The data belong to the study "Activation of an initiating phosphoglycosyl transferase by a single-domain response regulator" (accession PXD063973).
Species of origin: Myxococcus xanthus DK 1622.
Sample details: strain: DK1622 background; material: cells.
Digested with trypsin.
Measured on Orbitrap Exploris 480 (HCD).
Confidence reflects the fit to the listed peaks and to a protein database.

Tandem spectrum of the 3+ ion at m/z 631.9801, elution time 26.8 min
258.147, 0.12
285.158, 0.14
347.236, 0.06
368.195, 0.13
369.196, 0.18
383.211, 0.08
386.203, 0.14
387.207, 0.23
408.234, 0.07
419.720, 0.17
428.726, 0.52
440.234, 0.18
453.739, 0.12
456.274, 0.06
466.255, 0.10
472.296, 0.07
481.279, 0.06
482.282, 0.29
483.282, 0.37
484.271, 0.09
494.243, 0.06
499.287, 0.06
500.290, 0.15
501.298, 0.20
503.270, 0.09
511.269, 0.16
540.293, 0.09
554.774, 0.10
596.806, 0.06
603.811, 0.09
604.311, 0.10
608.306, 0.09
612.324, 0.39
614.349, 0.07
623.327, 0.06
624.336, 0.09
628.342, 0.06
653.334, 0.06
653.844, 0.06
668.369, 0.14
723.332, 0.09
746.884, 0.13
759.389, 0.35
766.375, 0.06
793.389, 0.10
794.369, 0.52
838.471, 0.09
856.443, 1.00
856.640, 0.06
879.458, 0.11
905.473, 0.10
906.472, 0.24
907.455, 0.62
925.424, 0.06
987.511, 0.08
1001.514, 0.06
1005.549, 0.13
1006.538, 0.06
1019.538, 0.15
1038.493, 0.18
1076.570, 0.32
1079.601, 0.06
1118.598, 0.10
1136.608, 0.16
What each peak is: [(440.234, "y(3)"), (511.269, "y(4)"), (612.324, "y(5)"), (759.389, "y(6)"), (856.443, "y(7)"), (428.726, "y(7)^2+"), (494.243, "y(8)^2+"), (608.306, "b(5)"), (723.332, "b(6)"), (794.369, "b(7)"), (907.455, "b(8)"), (1038.493, "b(9)"), (419.720, "y(7)-H2O^2+"), (766.375, "a(7)"), (879.458, "a(8)")]
Plausible peptides:
* IDEHLDALMPFTAQHR: confident
Modified residues: none | Precursor error: -1.0 ppm | Matched intensity: 44% | Bonds covered: 9 of 15 | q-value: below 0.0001 | Source protein: Desaturase (MXAN_2696, Q1D8W0) | Location: 426-441 | Protein's organism: Myxococcus xanthus | Neutral mass: 1892.918 Da | Residues whose order the peaks leave open: I1-L5, Q14-R16